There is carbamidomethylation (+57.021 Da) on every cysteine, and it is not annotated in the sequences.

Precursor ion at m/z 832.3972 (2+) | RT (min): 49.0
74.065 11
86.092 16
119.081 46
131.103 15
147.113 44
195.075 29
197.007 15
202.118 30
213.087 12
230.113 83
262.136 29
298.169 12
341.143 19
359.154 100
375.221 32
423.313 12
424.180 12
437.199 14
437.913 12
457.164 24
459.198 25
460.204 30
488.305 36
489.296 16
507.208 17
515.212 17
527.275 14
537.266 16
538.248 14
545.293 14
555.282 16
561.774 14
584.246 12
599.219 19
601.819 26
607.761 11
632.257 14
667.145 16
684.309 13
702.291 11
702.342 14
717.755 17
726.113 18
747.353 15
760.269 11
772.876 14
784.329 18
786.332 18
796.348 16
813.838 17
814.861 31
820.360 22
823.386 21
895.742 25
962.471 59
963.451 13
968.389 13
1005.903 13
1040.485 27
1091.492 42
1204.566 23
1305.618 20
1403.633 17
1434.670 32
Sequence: TQETLEEGCQLIDK (0.99)
Formula: C68H114N18O28S; Backbone bonds with an ion: 9 of 13; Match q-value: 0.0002; Precursor neutral mass: 1662.780 Da; Order not fixed by the main ion series: T1-Q2, E7-Q10
Peak annotations: y(1) at 147.113; a(2) at 202.118; b(2)-NH3 at 213.087; b(2) at 230.113; y(2) at 262.136; b(3)-H2O at 341.143; b(3) at 359.154; y(3) at 375.221; int(GCQL) at 459.198; b(4) at 460.204; y(4) at 488.305; b(5)-H2O at 555.282; b(6)-H2O at 684.309; b(6) at 702.342; y(13)-H2O++ at 772.876; prec-H2O++ at 823.386; y(8) at 962.471; y(9) at 1091.492; y(10) at 1204.566; y(11) at 1305.618; y(12) at 1434.670

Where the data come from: Sample source (organism): Morus alba. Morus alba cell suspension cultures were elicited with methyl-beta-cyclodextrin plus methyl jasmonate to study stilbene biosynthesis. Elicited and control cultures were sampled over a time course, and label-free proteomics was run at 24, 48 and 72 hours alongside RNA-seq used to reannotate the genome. Sample conditions: material: suspension culture cells; extract: total protein, phenol extraction, tryptic digest. Proteolytic enzyme: trypsin. Instrument: 6550 iFunnel Q-TOF LC/MS (fragmentation by CID).